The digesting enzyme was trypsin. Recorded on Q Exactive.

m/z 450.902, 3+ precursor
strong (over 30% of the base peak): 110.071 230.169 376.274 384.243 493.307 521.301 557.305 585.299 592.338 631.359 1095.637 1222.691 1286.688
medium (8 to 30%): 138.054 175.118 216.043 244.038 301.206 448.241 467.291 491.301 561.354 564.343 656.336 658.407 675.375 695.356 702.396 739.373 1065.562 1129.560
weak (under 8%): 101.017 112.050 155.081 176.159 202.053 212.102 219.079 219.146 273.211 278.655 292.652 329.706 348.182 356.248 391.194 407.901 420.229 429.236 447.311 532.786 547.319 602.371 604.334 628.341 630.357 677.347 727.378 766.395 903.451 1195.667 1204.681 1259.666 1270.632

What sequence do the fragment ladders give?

The precursor at m/z 450.902 with charge 3+ has a neutral mass of 1349.684 Da.

With water plus a proton (19.018) as the starting point, the y ladder from the C-terminus reads:
y1 376.274: +357.256 = K(+229.16)
y2 491.301: +115.027 = D
y4 695.356: +204.055 = tentatively G + M(+15.99), order unknown
y5 766.395: +71.039 = A
y6 903.451: +137.056 = H
Delta mass, final y ion to intact peptide (MH+): 447.24 = tentatively A + M(+15.99), or M + S, after taking off the terminal +229.16, order unknown

b fragments, read from the N-terminus, starting with one proton (1.007):
b1 301.206: +300.199 = A with the terminal +229.16
b2 448.241: +147.035 = M(+15.99)
b3 585.299: +137.058 = H
b4 656.336: +71.037 = A

Partial sequence: [TMT6plex]-AM[Oxidation]HA[gap 204.055]DK[TMT6plex].

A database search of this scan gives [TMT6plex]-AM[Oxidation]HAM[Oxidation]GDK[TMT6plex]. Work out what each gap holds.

204.055 = M[Oxidation]G (calculated 204.057)
Calculated mass 1349.684 Da; observed 1349.684 Da.

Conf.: 0.99
Assigned peaks:
- 110.07: imm. H
- 230.17: cleaved tag
- 273.21: a(1)
- 301.21: b(1)
- 348.18: y(4) 2+
- 376.27: y(1)
- 384.24: b(2)-CH4SO
- 448.24: b(2)
- 491.30: y(2)
- 521.30: b(3)-CH4SO
- 557.31: a(3)
- 585.30: b(3)
- 592.34: b(4)-CH4SO
- 628.34: a(4)
- 631.36: y(4)-CH4SO
- 656.34: b(4)
- 677.35: y(4)-H2O
- 695.36: y(4)
- 702.40: y(5)-CH4SO
- 739.37: b(5)-CH4SO
- 766.40: y(5)
- 903.45: y(6)